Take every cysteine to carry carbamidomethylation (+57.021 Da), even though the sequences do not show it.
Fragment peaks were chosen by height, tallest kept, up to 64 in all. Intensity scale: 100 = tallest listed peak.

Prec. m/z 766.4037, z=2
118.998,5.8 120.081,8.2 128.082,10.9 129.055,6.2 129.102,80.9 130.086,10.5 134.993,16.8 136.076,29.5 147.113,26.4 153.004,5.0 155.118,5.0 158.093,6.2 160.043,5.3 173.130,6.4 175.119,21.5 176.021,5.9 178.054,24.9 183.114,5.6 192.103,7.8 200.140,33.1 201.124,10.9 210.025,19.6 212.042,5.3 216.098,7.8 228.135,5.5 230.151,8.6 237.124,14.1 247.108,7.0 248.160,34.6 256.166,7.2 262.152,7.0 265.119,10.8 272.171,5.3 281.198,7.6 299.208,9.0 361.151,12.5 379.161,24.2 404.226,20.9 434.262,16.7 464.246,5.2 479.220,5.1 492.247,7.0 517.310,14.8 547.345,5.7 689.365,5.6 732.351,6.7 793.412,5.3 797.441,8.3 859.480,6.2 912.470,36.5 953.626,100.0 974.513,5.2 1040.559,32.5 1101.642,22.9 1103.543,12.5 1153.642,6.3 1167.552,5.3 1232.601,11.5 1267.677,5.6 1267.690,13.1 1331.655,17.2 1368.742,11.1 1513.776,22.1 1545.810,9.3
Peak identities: y1-18 129.102 | y1-17 130.086 | imm. Y 136.076 | y1 147.113 | y2-18 230.151 | a2 237.124 | b2-18 247.108 | y2 248.160 | b2 265.119 | b3-18 361.151 | b3 379.161 | y4 434.262 | b4 492.247 | y5 547.345 | y7 797.441 | y8 912.470 | y9 1040.559 | y10 1153.642 | y11 1267.690 | y12 1368.742
Possible peptides:
* YTNLKDSYLSVTK (99%)
Mods: none
Formula: C69H110N16O23
Calculated monoisotopic mass: 1530.7930 Da
Precursor mass error: -0.1 ppm
Bond coverage: 10 of 12
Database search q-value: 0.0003
Precursor neutral mass: 1530.793 Da

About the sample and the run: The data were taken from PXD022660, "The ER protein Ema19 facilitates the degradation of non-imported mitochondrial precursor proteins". The study covers Chlamydomonas reinhardtii and Saccharomyces cerevisiae. Experimental condition: material: cell lysate; medium: full medium with 2% glucose; extract: GFP-Trap co-immunoprecipitation, on-bead tryptic digest. Protein cleavage by trypsin. Instrument used: Q Exactive HF. Multiply charged fragments may be listed at their singly charged m/z, since the data were charge-deconvoluted.